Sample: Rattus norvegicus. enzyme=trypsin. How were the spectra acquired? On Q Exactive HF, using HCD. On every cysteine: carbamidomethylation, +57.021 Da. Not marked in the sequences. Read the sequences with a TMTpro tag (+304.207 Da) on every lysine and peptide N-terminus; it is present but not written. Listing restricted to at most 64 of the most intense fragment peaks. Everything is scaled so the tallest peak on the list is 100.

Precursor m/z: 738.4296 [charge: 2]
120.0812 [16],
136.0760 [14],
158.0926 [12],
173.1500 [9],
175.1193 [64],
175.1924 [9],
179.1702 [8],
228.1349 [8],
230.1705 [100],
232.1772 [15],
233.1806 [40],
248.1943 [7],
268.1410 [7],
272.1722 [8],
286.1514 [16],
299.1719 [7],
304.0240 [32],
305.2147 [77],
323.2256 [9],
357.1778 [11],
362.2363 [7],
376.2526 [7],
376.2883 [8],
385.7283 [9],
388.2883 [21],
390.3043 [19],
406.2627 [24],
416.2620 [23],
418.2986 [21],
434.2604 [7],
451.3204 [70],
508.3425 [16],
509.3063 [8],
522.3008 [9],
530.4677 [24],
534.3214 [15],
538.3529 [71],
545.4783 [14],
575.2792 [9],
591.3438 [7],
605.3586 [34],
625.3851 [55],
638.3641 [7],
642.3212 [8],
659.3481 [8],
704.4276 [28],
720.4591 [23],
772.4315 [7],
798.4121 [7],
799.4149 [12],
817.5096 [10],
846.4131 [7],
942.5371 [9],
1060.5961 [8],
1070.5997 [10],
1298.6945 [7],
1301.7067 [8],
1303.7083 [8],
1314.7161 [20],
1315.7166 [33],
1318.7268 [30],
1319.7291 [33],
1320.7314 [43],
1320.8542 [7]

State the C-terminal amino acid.
R = arginine.

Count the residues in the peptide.
The peptide is 10 residues long.

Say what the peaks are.
175.12 [y1]; 416.26 [y3]; 659.35 [y5]; 772.43 [y6]; 942.54 [y8]; 1070.60 [y9]; 406.26 [b1]; 534.32 [b2]; 605.36 [b3]; 704.43 [b4]; 817.51 [b5]; 1060.60 [b7]; 158.09 [y1-NH3]; 286.15 [y2-NH3]; 642.32 [y5-NH3]; 299.17 [int. QAV]; 357.18 [int. INE]; 305.21 [cleaved tag]

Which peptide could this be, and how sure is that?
{"TQAVINEIQR": "very high, 99%"}

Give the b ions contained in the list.
b1, b2, b3, b4, b5 and b7.

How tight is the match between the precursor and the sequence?
Theoretical m/z 738.4287; mass error +1.2 ppm.